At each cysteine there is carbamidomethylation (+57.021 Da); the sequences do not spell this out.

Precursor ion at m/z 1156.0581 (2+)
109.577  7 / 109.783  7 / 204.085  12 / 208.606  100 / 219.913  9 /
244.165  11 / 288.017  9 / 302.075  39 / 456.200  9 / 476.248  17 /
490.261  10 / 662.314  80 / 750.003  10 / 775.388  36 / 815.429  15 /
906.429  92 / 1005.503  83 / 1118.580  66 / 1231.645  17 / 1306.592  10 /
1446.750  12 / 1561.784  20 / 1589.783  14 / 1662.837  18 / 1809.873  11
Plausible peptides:
- VSEGEFTDSQIIVMLGENGTGK (0.90)
Modified residues: none; Chemical formula: C98H159N25O37S; Theoretical neutral mass: 2310.1049 Da; Mass error: -1.4 ppm; Bond coverage: 11 of 21; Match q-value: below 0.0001; Protein: ABC transporter E family member 2 (ABCE2, Q8LPJ4); Position in protein: 366-387; Residues whose order the peaks leave open: V1-E5, S9-Q10, G16-E17, N18-K22
Fragment matches:
476.25 → y5
662.31 → y7
775.39 → y8
906.43 → y9
1005.50 → y10
1118.58 → y11
1231.65 → y12
1446.75 → y14
1561.78 → y15
1662.84 → y16
1809.87 → y17
1306.59 → b12

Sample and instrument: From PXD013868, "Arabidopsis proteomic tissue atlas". The sample was sourced from Arabidopsis thaliana. Sample conditions: strain: Columbia-0; genotype: wild type. The proteins were cleaved with trypsin. Tandem mass spectra were obtained on Q Exactive HF by means of HCD fragmentation.